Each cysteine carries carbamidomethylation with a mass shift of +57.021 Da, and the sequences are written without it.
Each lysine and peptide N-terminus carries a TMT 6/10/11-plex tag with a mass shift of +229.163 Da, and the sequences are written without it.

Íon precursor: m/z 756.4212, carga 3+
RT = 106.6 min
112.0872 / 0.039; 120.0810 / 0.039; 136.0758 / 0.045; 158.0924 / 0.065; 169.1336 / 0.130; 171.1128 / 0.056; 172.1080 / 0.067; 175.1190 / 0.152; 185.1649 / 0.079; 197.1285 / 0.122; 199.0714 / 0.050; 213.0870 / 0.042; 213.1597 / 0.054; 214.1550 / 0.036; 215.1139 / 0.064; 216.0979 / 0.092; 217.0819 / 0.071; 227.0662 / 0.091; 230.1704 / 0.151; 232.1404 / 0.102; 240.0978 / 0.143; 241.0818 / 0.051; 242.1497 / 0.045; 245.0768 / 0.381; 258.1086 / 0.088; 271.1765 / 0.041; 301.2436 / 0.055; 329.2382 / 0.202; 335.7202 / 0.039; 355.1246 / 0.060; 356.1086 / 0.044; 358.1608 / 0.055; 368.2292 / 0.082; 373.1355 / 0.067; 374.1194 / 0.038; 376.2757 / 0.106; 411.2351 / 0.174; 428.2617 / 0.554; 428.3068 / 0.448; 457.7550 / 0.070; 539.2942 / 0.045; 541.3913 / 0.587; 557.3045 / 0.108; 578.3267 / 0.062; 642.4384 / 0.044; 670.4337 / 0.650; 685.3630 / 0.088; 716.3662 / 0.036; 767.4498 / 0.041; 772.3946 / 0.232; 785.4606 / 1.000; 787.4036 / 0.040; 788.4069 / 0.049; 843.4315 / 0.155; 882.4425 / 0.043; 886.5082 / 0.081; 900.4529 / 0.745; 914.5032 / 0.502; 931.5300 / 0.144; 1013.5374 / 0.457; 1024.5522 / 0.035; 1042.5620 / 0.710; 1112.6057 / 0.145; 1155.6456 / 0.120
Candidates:
1. VVIEDEQLVLGASQEPVGR: 99%
Modified residues: only the fixed ones
Elemental formula: C96[13C]4H168N25[15N]O33
Monoisotopic mass: 2266.2372 Da
Explained intensity: 91%
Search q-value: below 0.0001
Organism: Homo sapiens
Neutral mass: 2266.242 Da
Order not fixed by the main ion series: P16-V17
Peaks accounted for:
785.4606: b5+
900.4529: y9+
1042.5620: b7+
670.4337: b4+
541.3913: b3+
428.2617: y4+
914.5032: b6+
1013.5374: y10+
428.3068: b2+
245.0768: int. ED
772.3946: y7+
329.2382: b1+
411.2351: y4-NH3+
843.4315: y8+
175.1190: y1+
230.1704: tag ion
1112.6057: y11+
240.0978: int. EQ-H2O
169.1336: int. PV-CO
197.1285: int. PV
1155.6456: b8+
557.3045: y5+
232.1404: y2+
216.0979: int. SQ
227.0662: int. ED-H2O
685.3630: y6+
258.1086: int. EQ
886.5082: a6+
185.1649: int. VI-CO
217.0819: int. ED-CO
373.1355: int. DEQ
158.0924: y1-NH3+
215.1139: y2-NH3+
355.1246: int. DEQ-H2O
171.1128: int. LG
358.1608: int. IED
301.2436: a1+
213.1597: int. VI
539.2942: y5-H2O+
242.1497: int. QL
356.1086: int. EDE-H2O
642.4384: a4+
882.4425: y9-H2O+
767.4498: b5-H2O+
112.0872: imm R-NH3
374.1194: int. EDE
214.1550: int. QL-CO
1024.5522: b7-H2O+

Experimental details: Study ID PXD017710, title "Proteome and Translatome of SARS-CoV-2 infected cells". Organism: Homo sapiens. Sample conditions: run type: fraction series; material: cells; fraction: 2. The digesting enzyme was trypsin. Acquired on Q Exactive HF with HCD.